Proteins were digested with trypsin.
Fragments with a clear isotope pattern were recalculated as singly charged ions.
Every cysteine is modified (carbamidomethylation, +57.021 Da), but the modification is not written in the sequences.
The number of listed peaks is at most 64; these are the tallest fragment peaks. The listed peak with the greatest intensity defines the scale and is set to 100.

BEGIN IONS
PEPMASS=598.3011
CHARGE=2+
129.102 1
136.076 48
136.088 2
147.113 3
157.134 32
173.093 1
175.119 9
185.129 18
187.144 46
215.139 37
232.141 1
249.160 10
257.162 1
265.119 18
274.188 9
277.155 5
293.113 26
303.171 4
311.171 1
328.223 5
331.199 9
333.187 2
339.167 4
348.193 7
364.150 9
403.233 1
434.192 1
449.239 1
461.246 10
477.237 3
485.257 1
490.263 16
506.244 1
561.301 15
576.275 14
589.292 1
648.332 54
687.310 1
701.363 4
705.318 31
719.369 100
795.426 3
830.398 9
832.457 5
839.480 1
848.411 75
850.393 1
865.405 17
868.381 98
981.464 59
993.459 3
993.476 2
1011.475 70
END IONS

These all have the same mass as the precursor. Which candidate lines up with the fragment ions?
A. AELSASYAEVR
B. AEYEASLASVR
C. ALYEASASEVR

C, i.e. ALYEASASEVR. b and y ions matched to peaks: 3 for A, 4 for B and 13 for C.

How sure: secure
Matched peaks: 719.369 y7, 848.411 y8, 1011.475 y9, 648.332 y6, 136.076 immonium Y, 157.134 a2, 293.113 internal YE, 265.119 internal YE-CO, 185.129 b2, 490.263 y4, 561.301 y5, 249.160 internal LY-CO, 830.398 y8-H2O, 274.188 y2, 175.119 y1, 364.150 internal YEA, 348.193 b3, 277.155 internal LY, 701.363 y7-H2O, 993.459 y9-H2O, 477.237 b4, 589.292 precursor-H2O^2, 449.239 a4, 257.162 y2-NH3, 403.233 y3, 506.244 y9^2